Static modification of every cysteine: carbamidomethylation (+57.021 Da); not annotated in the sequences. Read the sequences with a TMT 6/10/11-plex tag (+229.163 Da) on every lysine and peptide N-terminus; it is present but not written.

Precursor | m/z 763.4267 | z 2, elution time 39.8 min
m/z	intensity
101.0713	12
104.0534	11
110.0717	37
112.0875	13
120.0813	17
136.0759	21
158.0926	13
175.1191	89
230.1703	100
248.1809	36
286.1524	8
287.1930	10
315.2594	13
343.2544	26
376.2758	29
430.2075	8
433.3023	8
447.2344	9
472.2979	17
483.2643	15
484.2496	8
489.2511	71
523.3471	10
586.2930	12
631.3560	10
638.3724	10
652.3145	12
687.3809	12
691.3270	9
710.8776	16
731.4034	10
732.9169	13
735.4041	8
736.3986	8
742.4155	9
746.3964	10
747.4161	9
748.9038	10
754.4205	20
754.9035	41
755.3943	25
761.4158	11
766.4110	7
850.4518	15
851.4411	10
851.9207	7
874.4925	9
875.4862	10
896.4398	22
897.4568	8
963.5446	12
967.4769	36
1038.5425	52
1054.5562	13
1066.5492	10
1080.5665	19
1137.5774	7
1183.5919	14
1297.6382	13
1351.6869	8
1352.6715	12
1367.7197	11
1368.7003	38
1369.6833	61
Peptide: LESQYLTSSLR [99%]
PTMs: only the fixed ones; Theoretical neutral mass: 1524.8351 Da; Precursor error: +2.5 ppm; Intensity explained: 32%; Protein match: Phosphatidylinositol-3,5-bisphosphate 3-phosphatase MTMR3 (Mtmr3, Q5PQT2); Species: Rattus norvegicus; Residues whose order the peaks leave open: S3-Q4, T7-L10
Fragment assignments:
230.17  cleaved tag
175.12  y1
343.25  b1
136.08  Imm-Y
754.42  prec-H2O²⁺
472.30  b2
850.45  b5
1183.59  y10
1054.56  y9
315.26  a1
112.09  Imm-R-NH3
158.09  y1-NH3
963.54  b6
101.07  Imm-Q
687.38  b4
Further peaks fit a co-eluting peptide: GSDYLMALGSQR (2+), giving y4 447.23, b3 489.25, y6 631.36, b4 652.31, b6 896.44, b7 967.48, y9 1038.54, b8 1080.57, b9 1137.58, b11 1352.67

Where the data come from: The biological source of the sample is Rattus norvegicus. The sample: material: adenohypophysis; multiplexed conditions: negative control and GnRH (gonadorelin) treated. The protease here was trypsin. The fragmentation method was HCD, and the measurements were made on Q Exactive HF.